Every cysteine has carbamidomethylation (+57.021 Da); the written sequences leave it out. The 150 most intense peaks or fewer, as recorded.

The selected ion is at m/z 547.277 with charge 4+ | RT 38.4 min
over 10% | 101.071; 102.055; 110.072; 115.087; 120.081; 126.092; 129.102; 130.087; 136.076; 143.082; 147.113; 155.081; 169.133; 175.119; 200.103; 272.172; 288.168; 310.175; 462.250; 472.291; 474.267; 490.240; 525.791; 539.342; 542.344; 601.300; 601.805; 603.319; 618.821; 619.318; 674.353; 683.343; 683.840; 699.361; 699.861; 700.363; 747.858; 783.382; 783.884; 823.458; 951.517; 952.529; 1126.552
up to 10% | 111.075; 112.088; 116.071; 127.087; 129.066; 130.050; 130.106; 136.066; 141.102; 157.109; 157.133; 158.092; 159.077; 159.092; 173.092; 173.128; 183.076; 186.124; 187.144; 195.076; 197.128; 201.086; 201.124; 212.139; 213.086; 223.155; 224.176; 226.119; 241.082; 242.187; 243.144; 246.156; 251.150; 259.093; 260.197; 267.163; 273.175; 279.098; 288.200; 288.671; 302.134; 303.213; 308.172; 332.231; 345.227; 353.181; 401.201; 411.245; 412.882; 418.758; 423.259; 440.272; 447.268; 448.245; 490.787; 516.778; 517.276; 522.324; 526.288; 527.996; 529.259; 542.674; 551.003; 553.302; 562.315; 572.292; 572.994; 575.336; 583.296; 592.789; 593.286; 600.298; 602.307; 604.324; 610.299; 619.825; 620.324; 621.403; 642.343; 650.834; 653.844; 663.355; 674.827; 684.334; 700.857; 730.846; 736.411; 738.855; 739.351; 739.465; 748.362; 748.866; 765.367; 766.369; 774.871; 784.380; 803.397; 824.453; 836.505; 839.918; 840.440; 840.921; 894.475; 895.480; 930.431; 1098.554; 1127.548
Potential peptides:
1. (ac)-EAKHIAEEADRKYEEVAR | 90%
2. EAK(ac)HIAEEADRKYEEVAR | 10%
Positional isomers that this scan does not fully resolve.
Modifications: acetylation on the N-terminus
Molecular formula: C93H148N28O33
Explained intensity: 35%
Cleavages seen: 14 of 17
Ions assigned (first sequence):
- 136.076: imm(Y)
- 110.072: imm(H)
- 175.119: y_1
- 490.240: b_4-H2O
- 783.382: y_13²⁺
- 102.055: imm(E)
- 603.319: y_5
- 619.318: y_10²⁺ iso1
- 474.267: y_4
- 674.353: b_6-H2O
- 783.884: y_13²⁺ iso1
- 683.343: y_11²⁺
- 618.821: y_10²⁺
- 683.840: y_11²⁺ iso1
- 747.858: y_12²⁺
- 525.791: y_8²⁺
- 345.227: y_3
- 894.475: y_7
- 526.288: y_8²⁺ iso1
- 766.369: y_6
- 748.362: y_12²⁺ iso1
- 784.380: y_13²⁺ iso2
- 774.871: y_13-NH3²⁺
- 839.918: y_14²⁺
- 412.882: y_10³⁺
- 158.092: y_1-NH3
- 738.855: y_12-H2O²⁺
- 246.156: y_2
- 739.351: y_12-H2O²⁺ iso1
- 619.825: y_10²⁺ iso2
- 803.397: b_7-H2O
- 604.324: y_5 iso1
- 517.276: y_8-NH3²⁺
- 748.866: y_12²⁺ iso2
- 353.181: b_3-H2O
- 111.075: imm(H) iso1
- 674.827: y_11-NH3²⁺
- 895.480: y_7 iso1
- 112.088: imm(R-NH3)
- 610.299: y_10-NH3²⁺
- 620.324: y_10²⁺ iso3
- 583.296: y_9²⁺
- 516.778: y_8-H2O²⁺
- 157.109: y_1-H2O

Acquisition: Organism of origin: Homo sapiens. Experimental condition: material: primary fibroblasts; treatment: untreated control; extract: nuclear protein fraction; method: LC-MS/MS Q Exactive, data-dependent, label-free. Cleaved with trypsin. Fragmented using HCD.